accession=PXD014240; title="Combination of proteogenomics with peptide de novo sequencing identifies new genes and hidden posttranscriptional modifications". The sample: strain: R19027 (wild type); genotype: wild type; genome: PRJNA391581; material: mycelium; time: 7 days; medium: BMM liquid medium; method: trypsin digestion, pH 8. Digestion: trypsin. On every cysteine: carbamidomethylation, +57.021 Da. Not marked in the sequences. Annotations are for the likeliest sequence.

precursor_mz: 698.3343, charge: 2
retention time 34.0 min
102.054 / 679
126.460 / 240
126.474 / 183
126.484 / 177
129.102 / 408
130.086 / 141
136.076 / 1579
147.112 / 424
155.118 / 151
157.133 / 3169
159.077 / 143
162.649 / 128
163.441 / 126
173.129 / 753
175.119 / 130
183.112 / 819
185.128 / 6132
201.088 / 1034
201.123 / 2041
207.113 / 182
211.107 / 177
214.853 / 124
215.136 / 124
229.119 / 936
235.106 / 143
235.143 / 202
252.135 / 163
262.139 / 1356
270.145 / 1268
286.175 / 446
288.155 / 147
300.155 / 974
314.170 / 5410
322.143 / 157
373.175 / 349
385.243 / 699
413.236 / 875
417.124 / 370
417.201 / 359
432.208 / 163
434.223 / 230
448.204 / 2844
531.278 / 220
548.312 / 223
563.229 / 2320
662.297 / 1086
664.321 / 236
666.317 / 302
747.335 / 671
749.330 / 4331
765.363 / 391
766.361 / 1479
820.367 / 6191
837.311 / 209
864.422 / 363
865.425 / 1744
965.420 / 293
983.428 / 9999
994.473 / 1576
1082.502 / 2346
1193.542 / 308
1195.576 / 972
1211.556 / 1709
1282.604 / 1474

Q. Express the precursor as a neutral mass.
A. M = (m/z − 1.00728) × 2 = 1394.654 Da.

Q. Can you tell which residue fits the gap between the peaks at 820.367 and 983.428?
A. With a residue mass of 163.063, tyrosine (Y) matches the gap of 163.061.

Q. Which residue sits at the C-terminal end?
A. The residue is lysine (K).

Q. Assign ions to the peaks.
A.
y1: 147.112
y2: 262.139
y4: 448.204
y5: 563.229
y6: 662.297
y7: 749.330
y8: 820.367
y9: 983.428
y10: 1082.502
b2: 185.128
b3: 314.170
b4: 413.236
y1-H2O: 129.102
y1-NH3: 130.086
y3-H2O: 373.175
y9-H2O: 965.420
y11-H2O: 1193.542
a2: 157.133
a3: 286.175
a4: 385.243
internal-AS: 159.077
internal-AE: 201.088
internal-EV-CO: 201.123
internal-YA-CO: 207.113
internal-EV-H2O: 211.107
internal-EV: 229.119
internal-YA: 235.106
internal-AEV: 300.155
internal-DGED: 417.124
imm E: 102.054
imm Y: 136.076

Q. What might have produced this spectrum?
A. LAEVYASVDGEDK (almost certain, 99%)